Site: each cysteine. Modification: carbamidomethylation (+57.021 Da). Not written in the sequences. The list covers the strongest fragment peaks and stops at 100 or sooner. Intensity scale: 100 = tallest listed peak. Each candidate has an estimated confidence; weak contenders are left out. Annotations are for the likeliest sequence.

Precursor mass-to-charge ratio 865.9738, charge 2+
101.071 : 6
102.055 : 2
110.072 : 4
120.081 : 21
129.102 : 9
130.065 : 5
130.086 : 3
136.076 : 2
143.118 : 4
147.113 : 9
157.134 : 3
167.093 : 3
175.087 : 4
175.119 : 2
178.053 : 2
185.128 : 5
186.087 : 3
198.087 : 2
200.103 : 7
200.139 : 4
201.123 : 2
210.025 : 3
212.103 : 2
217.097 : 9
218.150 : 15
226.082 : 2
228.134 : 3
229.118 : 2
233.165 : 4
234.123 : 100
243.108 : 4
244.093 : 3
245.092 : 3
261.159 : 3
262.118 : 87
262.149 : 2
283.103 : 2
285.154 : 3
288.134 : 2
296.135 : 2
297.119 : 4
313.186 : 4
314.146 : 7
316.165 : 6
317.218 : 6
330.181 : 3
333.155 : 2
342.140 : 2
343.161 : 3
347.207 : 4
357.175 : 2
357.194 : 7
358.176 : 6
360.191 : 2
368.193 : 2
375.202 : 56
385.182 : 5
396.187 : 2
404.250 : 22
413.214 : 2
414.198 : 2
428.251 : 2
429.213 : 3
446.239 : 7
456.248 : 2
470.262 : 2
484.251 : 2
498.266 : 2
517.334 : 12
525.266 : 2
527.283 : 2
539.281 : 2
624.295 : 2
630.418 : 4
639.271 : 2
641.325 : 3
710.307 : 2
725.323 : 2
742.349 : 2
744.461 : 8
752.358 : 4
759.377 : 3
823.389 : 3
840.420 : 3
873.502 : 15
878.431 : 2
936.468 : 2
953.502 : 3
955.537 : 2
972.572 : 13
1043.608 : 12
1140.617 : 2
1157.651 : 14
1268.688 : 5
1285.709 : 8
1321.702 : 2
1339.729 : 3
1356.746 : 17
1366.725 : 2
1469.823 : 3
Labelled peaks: y1 at 147.113, y2 at 218.150, y3 at 317.218, y4 at 404.250, y5 at 517.334, y6 at 630.418, y7 at 744.461, y8 at 873.502, y9 at 972.572, y10 at 1043.608, y11 at 1157.651, y12 at 1285.709, y13 at 1356.746, y14 at 1469.823, b2 at 262.118, b3 at 375.202, b4 at 446.239, b7 at 759.377, y1-18 at 129.102, y1-17 at 130.086, y2-18 at 200.139, y2-17 at 201.123, y8-18^2 at 428.251, y9-17 at 955.537, y11-17 at 1140.617, y12-17 at 1268.688, y13-17 at 1339.729, b2-17 at 245.092, b3-18 at 357.194, b3-17 at 358.176, b4-17 at 429.213, b7-17 at 742.349, a2 at 234.123, a3 at 347.207, internal IA-28 at 157.134, internal IA at 185.128, internal NA at 186.087, internal AQ at 200.103, internal EN-18 at 226.082, internal NI at 228.134, internal VE at 229.118, internal FI-28 at 233.165, internal QN at 243.108, internal EN at 244.093, internal FI at 261.159, internal NAV at 285.154, internal IAQ at 313.186, internal AQN at 314.146, internal VEN at 343.161, internal ENI at 357.175, internal AQNA at 385.182, internal QNAV at 413.214, internal NAVE at 414.198, internal VENI at 456.248, internal ENIL at 470.262, imm. Q at 101.071, imm. E at 102.055, imm. F at 120.081
Proposed sequence: NFIAQNAVENILSVAK (very high, 99%)
Chemical formula: C77H127N21O24
Precursor error: -1.9 ppm
Share of listed intensity explained: 83%
Backbone bonds with an ion: 14 of 15
Order not shown by the fragments: N1-F2

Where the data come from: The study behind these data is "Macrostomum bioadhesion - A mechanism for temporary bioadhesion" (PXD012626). Organism of origin: Macrostomum lignano. Experimental condition: strain: DV1; material: adhesive footprints. Protease: trypsin. MS instrument: Q Exactive | fragmentation: HCD.